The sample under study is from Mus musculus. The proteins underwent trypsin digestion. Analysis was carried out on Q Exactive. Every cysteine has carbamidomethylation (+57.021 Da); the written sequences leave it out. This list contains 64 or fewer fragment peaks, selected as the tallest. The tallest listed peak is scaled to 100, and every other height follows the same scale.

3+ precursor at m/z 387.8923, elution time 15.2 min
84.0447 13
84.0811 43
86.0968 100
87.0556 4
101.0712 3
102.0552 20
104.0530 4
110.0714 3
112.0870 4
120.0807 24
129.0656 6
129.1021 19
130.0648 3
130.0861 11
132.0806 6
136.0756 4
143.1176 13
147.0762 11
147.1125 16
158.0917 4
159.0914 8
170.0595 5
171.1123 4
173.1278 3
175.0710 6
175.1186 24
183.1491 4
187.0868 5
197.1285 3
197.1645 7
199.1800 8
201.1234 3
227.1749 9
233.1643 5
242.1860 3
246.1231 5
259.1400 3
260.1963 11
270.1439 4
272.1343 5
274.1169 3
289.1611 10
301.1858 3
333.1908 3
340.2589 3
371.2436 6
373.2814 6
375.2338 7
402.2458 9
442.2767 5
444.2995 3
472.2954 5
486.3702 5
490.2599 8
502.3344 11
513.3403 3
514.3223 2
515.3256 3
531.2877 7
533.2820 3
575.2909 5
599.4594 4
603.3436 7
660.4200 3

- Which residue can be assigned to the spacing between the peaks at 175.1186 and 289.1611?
  Peak-to-peak difference 114.0425; matches asparagine (N), residue mass 114.0429.

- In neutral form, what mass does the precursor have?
  1160.655 Da, from (m/z − 1.00728) × 3.

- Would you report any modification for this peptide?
  No, none to report.

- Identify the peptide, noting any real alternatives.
  KFILEEINR
Assignment confidence: very high

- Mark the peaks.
  m/z 175.1186: y1
m/z 289.1611: y2
m/z 402.2458: y3
m/z 531.2877: y4
m/z 502.3344: b4
m/z 158.0917: y1-NH3
m/z 272.1343: y2-NH3
m/z 371.2436: b3-H2O
m/z 84.0447: immonium E-H2O
m/z 84.0811: immonium K-NH3
m/z 86.0968: immonium L/I
m/z 87.0556: immonium N
m/z 102.0552: immonium E
m/z 112.0870: immonium R-NH3
m/z 120.0807: immonium F

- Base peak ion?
  That peak, m/z 86.0968, is immonium L/I: the immonium ion of leucine or isoleucine.

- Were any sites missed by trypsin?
  n = 1; after K1.

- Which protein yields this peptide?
  Cytochrome P450 2C70 (Cyp2c70, Q91W64), residues 241 to 249.